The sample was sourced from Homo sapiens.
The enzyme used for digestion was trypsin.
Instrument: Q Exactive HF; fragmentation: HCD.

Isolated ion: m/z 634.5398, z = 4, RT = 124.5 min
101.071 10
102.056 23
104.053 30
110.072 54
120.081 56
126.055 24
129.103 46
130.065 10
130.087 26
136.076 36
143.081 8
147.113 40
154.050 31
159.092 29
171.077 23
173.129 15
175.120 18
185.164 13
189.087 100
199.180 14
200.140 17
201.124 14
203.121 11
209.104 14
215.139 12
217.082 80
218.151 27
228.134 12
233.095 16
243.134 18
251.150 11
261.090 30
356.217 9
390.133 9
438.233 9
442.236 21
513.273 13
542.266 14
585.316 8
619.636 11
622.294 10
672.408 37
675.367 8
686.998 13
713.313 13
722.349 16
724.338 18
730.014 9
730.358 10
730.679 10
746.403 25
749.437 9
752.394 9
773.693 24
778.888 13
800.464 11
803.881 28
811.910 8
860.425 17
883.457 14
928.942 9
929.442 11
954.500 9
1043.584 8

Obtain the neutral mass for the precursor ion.
2534.130 Da, from (m/z − 1.00728) × 4.

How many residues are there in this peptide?
Length: 23 residues.

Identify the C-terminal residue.
Lysine, K.

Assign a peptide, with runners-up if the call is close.
SEMEMAHLYSLCDAAHAQTEVAK (99%)

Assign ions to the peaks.
101.071 immonium Q
102.056 immonium E
104.053 immonium M
110.072 immonium H
129.103 y1-H2O
130.087 y1-NH3
136.076 immonium Y
143.081 AA internal
147.113 y1
189.087 a2
200.140 y2-H2O
201.124 y2-NH3
209.104 AH internal
217.082 b2
218.151 y2
233.095 EM-CO internal
251.150 HL internal
261.090 EM internal
390.133 EME internal
442.236 y8++
513.273 y10++
619.636 y17+++
622.294 y12++
675.367 y6
686.998 y19+++
722.349 y14++
730.014 y20+++
746.403 y7
773.693 y21+++
803.881 y15++
860.425 y16++
883.457 y8
928.942 y17++
929.442 y17++ 13C
954.500 y9

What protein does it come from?
Mitochondrial import receptor subunit TOM70 (TOMM70, O94826), residues 577 to 599.

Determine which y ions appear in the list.
y1, y2, y6, y7, y8, y9, y10, y12, y14, y15, y16, y17, y19, y20 and y21.